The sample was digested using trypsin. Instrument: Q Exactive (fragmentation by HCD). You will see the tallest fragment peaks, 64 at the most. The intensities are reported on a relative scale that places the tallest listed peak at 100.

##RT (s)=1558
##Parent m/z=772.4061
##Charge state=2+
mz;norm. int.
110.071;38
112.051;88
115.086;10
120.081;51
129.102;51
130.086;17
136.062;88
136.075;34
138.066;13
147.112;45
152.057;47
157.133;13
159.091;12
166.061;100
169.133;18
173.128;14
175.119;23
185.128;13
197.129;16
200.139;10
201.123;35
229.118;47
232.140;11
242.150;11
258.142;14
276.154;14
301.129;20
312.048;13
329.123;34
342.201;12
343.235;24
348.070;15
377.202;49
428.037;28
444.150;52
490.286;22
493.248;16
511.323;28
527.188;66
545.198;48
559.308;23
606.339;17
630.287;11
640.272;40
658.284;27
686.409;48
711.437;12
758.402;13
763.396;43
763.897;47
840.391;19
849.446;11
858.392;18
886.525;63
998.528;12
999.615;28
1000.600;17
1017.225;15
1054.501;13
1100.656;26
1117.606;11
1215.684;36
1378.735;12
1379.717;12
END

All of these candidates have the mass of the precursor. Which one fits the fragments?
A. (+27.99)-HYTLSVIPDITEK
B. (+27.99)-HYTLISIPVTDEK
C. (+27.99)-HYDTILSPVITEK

(+27.99)-HYDTILSPVITEK, candidate C. Matched b and y ions: 10 for A, 6 for B and 17 for C.

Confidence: fairly confident
Labelled peaks:
m/z 147.112: y1
m/z 276.154: y2
m/z 377.202: y3
m/z 490.286: y4
m/z 686.409: y6
m/z 886.525: y8
m/z 999.615: y9
m/z 1100.656: y10
m/z 1215.684: y11
m/z 1378.735: y12
m/z 166.061: b1
m/z 329.123: b2
m/z 444.150: b3
m/z 545.198: b4
m/z 658.284: b5
m/z 858.392: b7
m/z 1054.501: b9
m/z 129.102: y1-H2O
m/z 130.086: y1-NH3
m/z 258.142: y2-H2O
m/z 527.188: b4-H2O
m/z 640.272: b5-H2O
m/z 840.391: b7-H2O
m/z 138.066: a1
m/z 301.129: a2
m/z 630.287: a5
m/z 763.396: p-H2O(2+)
m/z 763.897: p-NH3(2+)
m/z 169.133: int. PV-CO
m/z 173.128: int. LS-CO
m/z 197.129: int. PV
m/z 201.123: int. LS
m/z 110.071: immonium H
m/z 136.075: immonium Y